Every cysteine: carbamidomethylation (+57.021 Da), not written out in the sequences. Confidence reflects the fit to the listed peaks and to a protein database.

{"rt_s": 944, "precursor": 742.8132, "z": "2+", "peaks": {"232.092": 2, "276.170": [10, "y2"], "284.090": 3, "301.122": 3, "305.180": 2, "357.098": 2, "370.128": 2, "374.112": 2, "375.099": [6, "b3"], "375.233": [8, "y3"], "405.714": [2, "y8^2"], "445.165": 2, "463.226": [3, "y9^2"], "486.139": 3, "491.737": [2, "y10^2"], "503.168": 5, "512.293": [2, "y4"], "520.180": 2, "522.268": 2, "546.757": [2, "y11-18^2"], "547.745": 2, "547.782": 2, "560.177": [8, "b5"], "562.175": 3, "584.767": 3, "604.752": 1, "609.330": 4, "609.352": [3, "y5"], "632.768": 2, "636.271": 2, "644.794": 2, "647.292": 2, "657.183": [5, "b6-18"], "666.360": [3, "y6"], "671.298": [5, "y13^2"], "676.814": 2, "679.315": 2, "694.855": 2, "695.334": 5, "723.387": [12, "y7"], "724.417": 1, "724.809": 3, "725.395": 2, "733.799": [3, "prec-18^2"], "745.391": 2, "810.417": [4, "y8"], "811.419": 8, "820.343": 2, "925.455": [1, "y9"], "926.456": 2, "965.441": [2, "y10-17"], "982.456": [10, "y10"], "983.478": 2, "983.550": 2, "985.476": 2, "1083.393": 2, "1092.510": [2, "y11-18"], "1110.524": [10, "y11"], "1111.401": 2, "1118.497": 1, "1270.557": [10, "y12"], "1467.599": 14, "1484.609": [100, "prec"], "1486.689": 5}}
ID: (fo)-DACQGDSGGPHVTR
Match confidence: high, 90%
PTMs: formylation on the N-terminus
Formula: C57H89N21O24S
Monoisotopic mass: 1483.6110 Da
Intensity explained: 66%
Bond coverage: 12 of 13
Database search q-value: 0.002
Observed mass: 1483.612 Da

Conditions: The study characterises the host–parasite interface between Ligula intestinalis plerocercoids and their fish host, the common bream. Proteomes of tegumental washes from the parasite surface and of body cavity washes from infected and uninfected bream were compared, with each sample run in duplicate. Conditions of this sample: extract: PBS wash with protease inhibitors. Cleaved with trypsin. MS/MS acquired on timsTOF Pro.